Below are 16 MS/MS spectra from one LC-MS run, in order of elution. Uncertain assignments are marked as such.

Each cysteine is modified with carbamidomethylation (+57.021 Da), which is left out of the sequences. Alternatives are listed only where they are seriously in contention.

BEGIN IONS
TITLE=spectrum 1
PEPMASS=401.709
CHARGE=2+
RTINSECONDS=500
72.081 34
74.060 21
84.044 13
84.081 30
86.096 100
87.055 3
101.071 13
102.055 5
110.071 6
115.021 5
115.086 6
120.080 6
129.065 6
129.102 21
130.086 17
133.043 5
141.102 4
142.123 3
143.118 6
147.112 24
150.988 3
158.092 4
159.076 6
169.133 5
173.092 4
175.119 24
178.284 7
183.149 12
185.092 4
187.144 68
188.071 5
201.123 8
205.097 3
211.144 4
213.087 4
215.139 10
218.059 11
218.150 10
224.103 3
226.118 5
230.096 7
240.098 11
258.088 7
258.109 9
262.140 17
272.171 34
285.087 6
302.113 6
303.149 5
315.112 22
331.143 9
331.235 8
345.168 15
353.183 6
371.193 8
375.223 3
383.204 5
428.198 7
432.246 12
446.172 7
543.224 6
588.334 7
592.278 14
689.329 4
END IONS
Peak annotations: 147.112 -> y1 +K | 262.140 -> y2 +D | 375.223 -> y3 +I | 432.246 -> y4 +G | 592.278 -> y5 +C | 689.329 -> y6 +P | 345.168 -> y6++ | 211.144 -> b2 +LP | 428.198 -> b4 +CG | 129.102 -> y1-H2O | 130.086 -> y1-NH3 | 183.149 -> a2 | 315.112 -> int(PCG) | 331.143 -> int(CGI) | 446.172 -> int(CGID) | 543.224 -> int(PCGID) | 84.081 -> imm. K-NH3 | 86.096 -> imm. L/I | 133.043 -> imm. C(cam)
Top candidate: LPCGIDK - 0.99
Molecular formula: C34H59N9O11S; Monoisotopic mass: 801.4055 Da; Termini: one end was not made by the enzyme; Order not shown by the fragments: none

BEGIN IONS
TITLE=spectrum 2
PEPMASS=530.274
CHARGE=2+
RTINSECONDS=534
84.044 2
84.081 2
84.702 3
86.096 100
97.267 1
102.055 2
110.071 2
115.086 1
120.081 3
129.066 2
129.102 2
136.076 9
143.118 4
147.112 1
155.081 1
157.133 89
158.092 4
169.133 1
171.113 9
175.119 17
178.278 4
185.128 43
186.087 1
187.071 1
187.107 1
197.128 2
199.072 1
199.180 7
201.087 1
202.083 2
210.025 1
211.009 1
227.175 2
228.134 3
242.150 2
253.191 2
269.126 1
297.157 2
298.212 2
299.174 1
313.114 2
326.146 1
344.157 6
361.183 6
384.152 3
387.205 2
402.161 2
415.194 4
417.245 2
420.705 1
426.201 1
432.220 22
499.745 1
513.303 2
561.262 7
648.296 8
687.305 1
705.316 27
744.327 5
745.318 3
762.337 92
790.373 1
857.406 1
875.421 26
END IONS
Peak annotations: 175.119 -> y1 +R | 361.183 -> y3 +GE | 432.220 -> y4 +A | 561.262 -> y5 +E | 648.296 -> y6 +S | 705.316 -> y7 +G | 762.337 -> y8 +G | 875.421 -> y9 +L | 185.128 -> b2 +AL | 298.212 -> b3 +L | 158.092 -> y1-NH3 | 344.157 -> y3-NH3 | 415.194 -> y4-NH3 | 687.305 -> y7-H2O | 744.327 -> y8-H2O | 857.406 -> y9-H2O | 157.133 -> a2 | 129.066 -> int(AG) | 143.118 -> int(LG-CO) | 171.113 -> int(LG) | 187.071 -> int(GE) | 199.180 -> int(LL-CO) | 201.087 -> int(EA) | 202.083 -> int(GGS) | 227.175 -> int(LL) | 228.134 -> int(LGG) | 84.044 -> imm. E-H2O | 86.096 -> imm. L/I | 102.055 -> imm. E
Top candidate: ALLGGSEAGER - 0.99
Molecular formula: C43H74N14O17; Monoisotopic mass: 1058.5356 Da; Termini: one end was not made by the enzyme; Order not shown by the fragments: A1-L2, G9-E10

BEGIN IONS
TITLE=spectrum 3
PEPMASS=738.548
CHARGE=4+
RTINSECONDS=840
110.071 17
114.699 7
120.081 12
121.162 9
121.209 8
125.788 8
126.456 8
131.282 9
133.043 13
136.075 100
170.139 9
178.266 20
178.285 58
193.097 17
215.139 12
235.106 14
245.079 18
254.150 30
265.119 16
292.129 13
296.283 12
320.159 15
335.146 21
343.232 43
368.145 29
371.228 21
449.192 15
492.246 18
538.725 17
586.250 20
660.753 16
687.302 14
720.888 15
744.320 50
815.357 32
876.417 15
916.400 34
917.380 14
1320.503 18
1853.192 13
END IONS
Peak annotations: 335.146 -> y2 +CR | 449.192 -> y3 +N | 586.250 -> y4 +H | 687.302 -> y5 +T | 744.320 -> y6 +G | 815.357 -> y7 +A | 916.400 -> y8 +T | 538.725 -> y9++ +C | 1320.503 -> y11 +DE | 660.753 -> y11++ | 292.129 -> b3 +AGY | 245.079 -> int(DE) | 110.071 -> imm. H | 133.043 -> imm. C(cam) | 136.075 -> imm. Y
Top candidate: AGYEQSEHNVCQDIDECTAGTHNCR - 0.90
Molecular formula: C115H175N39O47S3; Monoisotopic mass: 2950.1665 Da; Termini: one end was not made by the enzyme; Order not shown by the fragments: A1-Y3, E4-I14, D15-E16, C24-R25

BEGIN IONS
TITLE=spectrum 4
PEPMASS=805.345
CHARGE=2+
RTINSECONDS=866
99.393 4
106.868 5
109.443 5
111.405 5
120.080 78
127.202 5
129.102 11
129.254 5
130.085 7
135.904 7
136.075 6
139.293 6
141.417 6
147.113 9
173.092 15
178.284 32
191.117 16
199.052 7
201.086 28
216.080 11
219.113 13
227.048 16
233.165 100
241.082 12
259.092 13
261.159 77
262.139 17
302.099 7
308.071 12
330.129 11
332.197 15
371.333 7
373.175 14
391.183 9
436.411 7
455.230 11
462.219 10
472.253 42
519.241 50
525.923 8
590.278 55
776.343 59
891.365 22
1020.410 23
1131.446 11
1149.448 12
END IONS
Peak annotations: 147.113 -> y1 +K | 262.139 -> y2 +D | 391.183 -> y3 +E | 462.219 -> y4 +A | 519.241 -> y5 +G | 776.343 -> y8 +GEA | 1149.448 -> y11 +EED | 261.159 -> b2 +LF | 332.197 -> b3 +A | 590.278 -> b5 +EE | 891.365 -> b8 +EDG | 1020.410 -> b9 +E | 129.102 -> y1-H2O | 130.085 -> y1-NH3 | 373.175 -> y3-H2O | 1131.446 -> y11-H2O | 233.165 -> a2 | 173.092 -> int(AE-CO) | 191.117 -> int(FA-CO) | 201.086 -> int(AE) | 219.113 -> int(FA) | 241.082 -> int(EE-H2O) | 259.092 -> int(EE) | 302.099 -> int(EDG) | 330.129 -> int(AEE) | 120.080 -> imm. F
Top candidate: LFAEEEDGEAGAEDK - 0.99
Molecular formula: C67H100N16O30; Monoisotopic mass: 1608.6791 Da; Termini: one end was not made by the enzyme; Order not shown by the fragments: L1-F2, E6-D7

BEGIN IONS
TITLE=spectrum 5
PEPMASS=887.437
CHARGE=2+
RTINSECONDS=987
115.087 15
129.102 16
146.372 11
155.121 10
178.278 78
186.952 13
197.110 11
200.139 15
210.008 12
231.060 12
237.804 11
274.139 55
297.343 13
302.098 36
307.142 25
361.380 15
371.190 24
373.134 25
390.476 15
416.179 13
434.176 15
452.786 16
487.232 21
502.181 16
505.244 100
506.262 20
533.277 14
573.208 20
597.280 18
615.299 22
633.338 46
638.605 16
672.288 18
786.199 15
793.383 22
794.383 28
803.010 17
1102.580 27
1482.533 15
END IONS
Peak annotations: 307.142 -> y2 +CK | 505.244 -> y4 +PT | 633.338 -> y5 +K | 1102.580 -> y9 | 373.134 -> b4 | 573.208 -> b6 +AE | 672.288 -> b7 +V | 129.102 -> y1-H2O | 487.232 -> y4-H2O | 115.087 -> a2 | 302.098 -> int(ADD) | 371.190 -> int(EIQ)
Top candidate: AADDAEVEIQVKPTCK - 0.90
Molecular formula: C74H124N20O28S; Monoisotopic mass: 1772.8615 Da; Order not shown by the fragments: A1-D4, A5-E6, E8-V11, P13-T14, C15-K16

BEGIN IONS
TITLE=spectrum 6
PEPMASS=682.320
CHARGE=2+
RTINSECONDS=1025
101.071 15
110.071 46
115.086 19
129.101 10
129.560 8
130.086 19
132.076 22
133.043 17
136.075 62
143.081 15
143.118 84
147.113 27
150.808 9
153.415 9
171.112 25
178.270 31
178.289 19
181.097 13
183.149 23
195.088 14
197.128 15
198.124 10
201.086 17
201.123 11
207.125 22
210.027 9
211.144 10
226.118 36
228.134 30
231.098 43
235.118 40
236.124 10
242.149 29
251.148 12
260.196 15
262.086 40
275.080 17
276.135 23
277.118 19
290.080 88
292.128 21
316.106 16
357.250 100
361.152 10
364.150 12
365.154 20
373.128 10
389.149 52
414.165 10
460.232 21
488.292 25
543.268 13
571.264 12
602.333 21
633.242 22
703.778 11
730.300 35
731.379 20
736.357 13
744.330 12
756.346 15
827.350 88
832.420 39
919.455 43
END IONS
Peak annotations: 147.113 -> y1 +K | 260.196 -> y2 +I | 357.250 -> y3 +P | 488.292 -> y4 +M | 602.333 -> y5 +N | 731.379 -> y6 +E | 832.420 -> y7 +T | 919.455 -> y8 +S | 460.232 -> y8++ | 171.112 -> b2 +GL | 129.101 -> y1-H2O | 130.086 -> y1-NH3 | 143.118 -> a2 | 133.043 -> imm. C(cam)
Top candidate: GLNCSTENMPIK - 0.99
Molecular formula: C55H94N16O20S2; Monoisotopic mass: 1362.6272 Da; Termini: one end was not made by the enzyme; Order not shown by the fragments: G1-L2, N3-C4

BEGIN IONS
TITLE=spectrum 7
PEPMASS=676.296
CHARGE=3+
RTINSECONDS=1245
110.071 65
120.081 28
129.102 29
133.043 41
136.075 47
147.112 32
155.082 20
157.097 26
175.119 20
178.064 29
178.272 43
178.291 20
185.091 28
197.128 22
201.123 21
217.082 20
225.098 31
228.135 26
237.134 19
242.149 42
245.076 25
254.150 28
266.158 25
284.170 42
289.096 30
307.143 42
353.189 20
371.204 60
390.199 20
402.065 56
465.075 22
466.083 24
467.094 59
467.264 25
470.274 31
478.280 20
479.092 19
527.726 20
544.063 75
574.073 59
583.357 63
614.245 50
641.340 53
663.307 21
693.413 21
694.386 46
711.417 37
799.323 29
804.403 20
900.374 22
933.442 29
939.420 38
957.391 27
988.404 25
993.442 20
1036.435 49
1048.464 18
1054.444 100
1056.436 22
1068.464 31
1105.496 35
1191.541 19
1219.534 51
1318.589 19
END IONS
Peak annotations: 147.112 -> y1 +K | 307.143 -> y2 +C | 614.245 -> y4 +CF | 799.323 -> y6 +GQ | 900.374 -> y7 +T | 957.391 -> y8 +G | 1054.444 -> y9 +P | 527.726 -> y9++ | 129.102 -> y1-H2O | 1036.435 -> y9-H2O | 254.150 -> b3-H2O | 467.264 -> b6-H2O | 228.135 -> int(LGG) | 120.081 -> imm. F | 133.043 -> imm. C(cam)
Top candidate: GTLGGVAECQPGTGQCFCK - 0.90
Molecular formula: C82H131N25O29S3; Monoisotopic mass: 2025.8707 Da; Order not shown by the fragments: G1-Q10, G14-Q15, C16-F17

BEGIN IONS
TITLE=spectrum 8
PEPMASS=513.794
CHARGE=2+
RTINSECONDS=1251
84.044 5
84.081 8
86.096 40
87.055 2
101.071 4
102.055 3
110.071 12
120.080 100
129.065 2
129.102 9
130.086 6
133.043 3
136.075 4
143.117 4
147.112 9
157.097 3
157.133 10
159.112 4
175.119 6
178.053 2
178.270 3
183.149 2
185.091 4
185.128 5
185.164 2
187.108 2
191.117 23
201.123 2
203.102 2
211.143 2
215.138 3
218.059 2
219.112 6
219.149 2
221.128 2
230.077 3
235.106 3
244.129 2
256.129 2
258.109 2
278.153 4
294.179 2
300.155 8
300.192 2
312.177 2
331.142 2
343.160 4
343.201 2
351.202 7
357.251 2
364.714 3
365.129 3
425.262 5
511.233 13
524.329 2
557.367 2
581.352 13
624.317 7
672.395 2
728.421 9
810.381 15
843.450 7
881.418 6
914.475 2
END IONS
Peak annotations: 147.112 -> y1 +K | 357.251 -> y3 +PL | 672.395 -> y6 +IDS | 185.091 -> b2 +SP | 256.129 -> b3 +A | 129.102 -> y1-H2O | 130.086 -> y1-NH3 | 157.097 -> a2 | 84.081 -> imm. K-NH3 | 86.096 -> imm. L/I
Top candidate: SPAVIDSPLK - 0.40

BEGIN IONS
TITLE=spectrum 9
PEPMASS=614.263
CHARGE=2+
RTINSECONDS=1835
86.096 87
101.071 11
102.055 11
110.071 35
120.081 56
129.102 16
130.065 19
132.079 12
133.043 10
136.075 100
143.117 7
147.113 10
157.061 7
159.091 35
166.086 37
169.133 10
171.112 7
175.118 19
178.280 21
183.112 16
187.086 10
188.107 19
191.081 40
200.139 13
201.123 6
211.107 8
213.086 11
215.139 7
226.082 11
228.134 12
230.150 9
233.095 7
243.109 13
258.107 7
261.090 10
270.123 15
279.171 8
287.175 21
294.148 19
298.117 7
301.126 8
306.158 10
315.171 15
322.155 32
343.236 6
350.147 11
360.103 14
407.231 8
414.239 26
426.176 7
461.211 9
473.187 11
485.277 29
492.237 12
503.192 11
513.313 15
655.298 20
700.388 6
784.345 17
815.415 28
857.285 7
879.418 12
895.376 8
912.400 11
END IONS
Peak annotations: 166.086 -> y1 +F | 279.171 -> y2 +L | 261.090 -> b2 +ME | 503.192 -> b5 +GNA | 233.095 -> a2 | 86.096 -> imm. L/I | 102.055 -> imm. E | 120.081 -> imm. F
Top candidate: MEGNAEESTLF - 0.65

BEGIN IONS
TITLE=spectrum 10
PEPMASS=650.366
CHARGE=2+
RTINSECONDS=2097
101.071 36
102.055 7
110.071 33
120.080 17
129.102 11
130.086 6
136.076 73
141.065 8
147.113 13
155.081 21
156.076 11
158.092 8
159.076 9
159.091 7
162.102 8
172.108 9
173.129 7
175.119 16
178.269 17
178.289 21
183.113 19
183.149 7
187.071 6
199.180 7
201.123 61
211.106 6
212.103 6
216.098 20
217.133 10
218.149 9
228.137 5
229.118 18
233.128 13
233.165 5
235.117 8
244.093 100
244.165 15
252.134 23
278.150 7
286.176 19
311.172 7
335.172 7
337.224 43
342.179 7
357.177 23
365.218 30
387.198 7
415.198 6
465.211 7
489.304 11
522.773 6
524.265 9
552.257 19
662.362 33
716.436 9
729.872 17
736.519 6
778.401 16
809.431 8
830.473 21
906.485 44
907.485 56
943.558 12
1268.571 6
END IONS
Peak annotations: 175.119 -> y1 +R | 830.473 -> y7 | 943.558 -> y8 +L | 187.071 -> b2 +DA | 244.093 -> b3 +G | 357.177 -> b4 +I | 158.092 -> y1-NH3 | 159.076 -> a2 | 216.098 -> a3 | 101.071 -> imm. Q | 102.055 -> imm. E
Top candidate: DAGILQLVESVR - 0.65

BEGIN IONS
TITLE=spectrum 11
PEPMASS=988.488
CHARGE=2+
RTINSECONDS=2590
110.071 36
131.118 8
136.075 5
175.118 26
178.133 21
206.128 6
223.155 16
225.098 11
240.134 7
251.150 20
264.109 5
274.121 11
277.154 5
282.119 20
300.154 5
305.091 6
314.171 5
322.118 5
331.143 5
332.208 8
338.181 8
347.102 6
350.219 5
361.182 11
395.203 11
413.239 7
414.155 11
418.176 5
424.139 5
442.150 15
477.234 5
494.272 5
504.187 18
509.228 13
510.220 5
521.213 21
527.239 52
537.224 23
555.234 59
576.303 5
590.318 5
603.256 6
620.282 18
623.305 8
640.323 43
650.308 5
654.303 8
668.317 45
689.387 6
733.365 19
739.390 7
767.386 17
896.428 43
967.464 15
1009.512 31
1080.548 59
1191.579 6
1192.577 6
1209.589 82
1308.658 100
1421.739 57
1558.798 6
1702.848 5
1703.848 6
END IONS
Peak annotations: 175.118 -> y1 +R | 361.182 -> y3 +GE | 521.213 -> y4 +C | 620.282 -> y5 +V | 733.365 -> y6 +L | 1009.512 -> y8 +LY | 1209.589 -> y10 +EA | 1308.658 -> y11 +V | 1421.739 -> y12 +L | 1558.798 -> y13 +H | 1702.848 -> y15 +GS | 274.121 -> b2 +LC | 331.143 -> b3 +G | 418.176 -> b4 +S | 555.234 -> b5 +H | 668.317 -> b6 +L | 767.386 -> b7 +V | 896.428 -> b8 +E | 967.464 -> b9 +A | 1080.548 -> b10 +L | 504.187 -> y4-NH3 | 603.256 -> y5-NH3 | 1191.579 -> y10-H2O | 537.224 -> b5-H2O | 650.308 -> b6-H2O | 527.239 -> a5 | 640.323 -> a6 | 739.390 -> a7 | 223.155 -> int(HL-CO) | 225.098 -> int(SH) | 251.150 -> int(HL) | 264.109 -> int(GSH-H2O) | 277.154 -> int(LY) | 282.119 -> int(GSH) | 300.154 -> int(VEA) | 305.091 -> int(CGS) | 314.171 -> int(EAL) | 338.181 -> int(SHL) | 347.102 -> int(CGE) | 350.219 -> int(HLV) | 395.203 -> int(GSHL) | 413.239 -> int(LVEA) | 442.150 -> int(CGSH) | 477.234 -> int(EALY) | 110.071 -> imm. H | 136.075 -> imm. Y | 1192.577 -> y10-H2O 13C | 1703.848 -> y15 13C
Top candidate: LCGSHLVEALYLVCGER - 0.99
Molecular formula: C85H138N24O26S2; Monoisotopic mass: 1974.9656 Da; Termini: one end was not made by the enzyme; Order not shown by the fragments: L1-C2, G15-E16

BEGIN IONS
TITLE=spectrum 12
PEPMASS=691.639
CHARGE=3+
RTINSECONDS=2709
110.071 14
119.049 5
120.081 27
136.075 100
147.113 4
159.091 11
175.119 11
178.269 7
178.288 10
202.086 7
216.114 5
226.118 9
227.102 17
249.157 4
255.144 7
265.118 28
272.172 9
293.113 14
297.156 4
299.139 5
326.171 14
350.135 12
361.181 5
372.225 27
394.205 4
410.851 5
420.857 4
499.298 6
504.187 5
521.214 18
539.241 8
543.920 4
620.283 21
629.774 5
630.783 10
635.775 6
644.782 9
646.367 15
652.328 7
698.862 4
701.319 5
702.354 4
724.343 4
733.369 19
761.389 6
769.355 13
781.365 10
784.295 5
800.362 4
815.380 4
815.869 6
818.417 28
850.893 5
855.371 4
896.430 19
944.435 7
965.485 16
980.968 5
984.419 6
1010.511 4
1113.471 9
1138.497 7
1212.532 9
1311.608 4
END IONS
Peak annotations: 147.113 -> y1 +K | 372.225 -> y3 +PQ | 702.354 -> y6 +GCI | 984.419 -> y8 +ME(+21.98) | 1113.471 -> y9 +E | 1212.532 -> y10 +V | 1311.608 -> y11 +V | 769.355 -> y13++ +PE | 293.113 -> b2 +YE | 350.135 -> b3 +G | 265.118 -> a2 | 326.171 -> int(PEV) | 136.075 -> imm. Y | 159.091 -> imm. W
Top candidate: YEGWPEVVEMEGCIPQK and a sodium ion in place of a proton (+21.982 Da), position not fixed by the fragments - 0.90

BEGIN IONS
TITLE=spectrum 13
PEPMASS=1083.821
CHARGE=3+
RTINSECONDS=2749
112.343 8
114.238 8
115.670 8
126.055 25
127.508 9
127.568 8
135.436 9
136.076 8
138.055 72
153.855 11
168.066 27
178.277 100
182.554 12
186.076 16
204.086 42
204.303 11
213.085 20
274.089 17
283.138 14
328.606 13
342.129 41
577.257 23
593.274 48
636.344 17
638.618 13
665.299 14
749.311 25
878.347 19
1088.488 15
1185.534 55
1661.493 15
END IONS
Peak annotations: 577.257 -> y5 | 749.311 -> y7 +GD | 878.347 -> y8 +E | 1088.488 -> y10 +PL | 1185.534 -> y11 +P | 593.274 -> y11++ | 283.138 -> int(PNA) | 342.129 -> int(PDE)
Top candidate: GIDEDEVAAEEPNAAVPDEIPPLEGDEDASR - 0.60

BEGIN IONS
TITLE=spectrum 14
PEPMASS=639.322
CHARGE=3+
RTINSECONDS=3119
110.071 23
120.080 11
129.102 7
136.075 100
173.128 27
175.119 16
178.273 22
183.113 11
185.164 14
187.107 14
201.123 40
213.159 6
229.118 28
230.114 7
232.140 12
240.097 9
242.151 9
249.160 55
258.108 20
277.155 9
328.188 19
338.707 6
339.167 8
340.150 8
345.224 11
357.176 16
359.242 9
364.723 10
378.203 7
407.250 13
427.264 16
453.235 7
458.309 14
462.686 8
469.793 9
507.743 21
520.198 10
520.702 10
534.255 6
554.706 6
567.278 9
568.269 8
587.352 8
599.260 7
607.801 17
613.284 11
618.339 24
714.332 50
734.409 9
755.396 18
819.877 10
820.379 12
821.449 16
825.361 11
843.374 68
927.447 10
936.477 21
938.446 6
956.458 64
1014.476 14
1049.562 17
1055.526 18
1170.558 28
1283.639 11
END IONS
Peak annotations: 175.119 -> y1 +R | 613.284 -> y5 | 714.332 -> y6 +T | 843.374 -> y7 +E | 956.458 -> y8 +L | 1055.526 -> y9 +V | 1170.558 -> y10 +D | 1283.639 -> y11 +I | 277.155 -> b2 +YL | 534.255 -> b4 +QE | 825.361 -> y7-H2O | 938.446 -> y8-H2O | 249.160 -> a2 | 185.164 -> int(VI-CO) | 201.123 -> int(EV-CO) | 213.159 -> int(VI) | 229.118 -> int(EV) | 230.114 -> int(QE-CO) | 240.097 -> int(QE-H2O) | 242.151 -> int(LQ) | 258.108 -> int(QE) | 328.188 -> int(VID) | 339.167 -> int(QEV-H2O) | 357.176 -> int(QEV) | 110.071 -> imm. H | 120.080 -> imm. F | 136.075 -> imm. Y
Top candidate: YLQEVIDVLETD(-18.01)GHFR - 0.80

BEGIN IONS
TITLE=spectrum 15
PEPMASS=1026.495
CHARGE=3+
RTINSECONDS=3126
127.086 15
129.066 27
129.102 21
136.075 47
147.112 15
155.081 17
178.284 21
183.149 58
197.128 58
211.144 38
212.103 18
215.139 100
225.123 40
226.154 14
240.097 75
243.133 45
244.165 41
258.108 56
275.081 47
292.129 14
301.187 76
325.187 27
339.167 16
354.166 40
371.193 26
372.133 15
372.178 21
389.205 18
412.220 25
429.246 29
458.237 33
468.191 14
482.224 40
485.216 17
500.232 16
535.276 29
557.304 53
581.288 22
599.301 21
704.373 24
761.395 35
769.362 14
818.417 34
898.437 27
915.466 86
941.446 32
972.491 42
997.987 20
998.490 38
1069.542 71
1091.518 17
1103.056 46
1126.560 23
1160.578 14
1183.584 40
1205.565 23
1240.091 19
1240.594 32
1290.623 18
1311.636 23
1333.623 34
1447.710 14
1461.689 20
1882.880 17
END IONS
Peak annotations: -
Top candidate: no confident match

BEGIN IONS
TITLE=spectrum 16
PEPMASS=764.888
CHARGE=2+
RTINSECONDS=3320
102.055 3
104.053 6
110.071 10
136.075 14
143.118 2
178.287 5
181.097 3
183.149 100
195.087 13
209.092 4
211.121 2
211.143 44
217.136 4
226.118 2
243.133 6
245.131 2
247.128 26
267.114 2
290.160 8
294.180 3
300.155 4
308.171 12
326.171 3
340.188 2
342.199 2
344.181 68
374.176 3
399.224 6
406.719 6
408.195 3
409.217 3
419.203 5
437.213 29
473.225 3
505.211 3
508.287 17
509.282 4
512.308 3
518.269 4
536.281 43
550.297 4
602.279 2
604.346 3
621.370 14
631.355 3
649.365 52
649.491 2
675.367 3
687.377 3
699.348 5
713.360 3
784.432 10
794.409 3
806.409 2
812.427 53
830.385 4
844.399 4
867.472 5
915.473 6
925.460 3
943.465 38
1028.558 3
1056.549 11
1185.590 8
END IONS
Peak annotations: 247.128 -> y2 +ID | 344.181 -> y3 +P | 473.225 -> y4 +E | 195.087 -> b2 +HG | 308.171 -> b3 +L | 437.213 -> b4 +E | 536.281 -> b5 +V | 649.365 -> b6 +I | 812.427 -> b7 +Y | 406.719 -> b7++ | 943.465 -> b8 +M | 1056.549 -> b9 +I | 1185.590 -> b10 +E | 326.171 -> y3-H2O | 290.160 -> b3-H2O | 419.203 -> b4-H2O | 518.269 -> b5-H2O | 631.355 -> b6-H2O | 925.460 -> b8-H2O | 409.217 -> a4 | 508.287 -> a5 | 621.370 -> a6 | 784.432 -> a7 | 915.473 -> a8 | 1028.558 -> a9 | 183.149 -> int(PI-CO) | 211.143 -> int(PI) | 217.136 -> int(MI-CO) | 243.133 -> int(LE) | 245.131 -> int(MI) | 300.155 -> int(GLE) | 340.188 -> int(IEP) | 342.199 -> int(LEV) | 374.176 -> int(MIE) | 399.224 -> int(GLEV) | 408.195 -> int(IYM) | 102.055 -> imm. E | 104.053 -> imm. M | 110.071 -> imm. H | 136.075 -> imm. Y
Top candidate: HGLEVIYMIEPID - 0.99
Molecular formula: C70H109N15O21S; Monoisotopic mass: 1527.7643 Da; Termini: one end was not made by the enzyme; Order not shown by the fragments: H1-G2, I12-D13

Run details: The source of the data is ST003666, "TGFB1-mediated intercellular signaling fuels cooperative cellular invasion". Source species: Homo sapiens. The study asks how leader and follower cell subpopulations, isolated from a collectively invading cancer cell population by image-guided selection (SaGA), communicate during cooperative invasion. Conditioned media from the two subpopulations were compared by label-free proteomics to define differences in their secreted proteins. Conditions of this sample: material: conditioned medium; strain: leader subpopulation. The protease here was trypsin. MS instrument: Thermo Orbitrap Fusion Lumos Tribrid | fragmentation: HCD.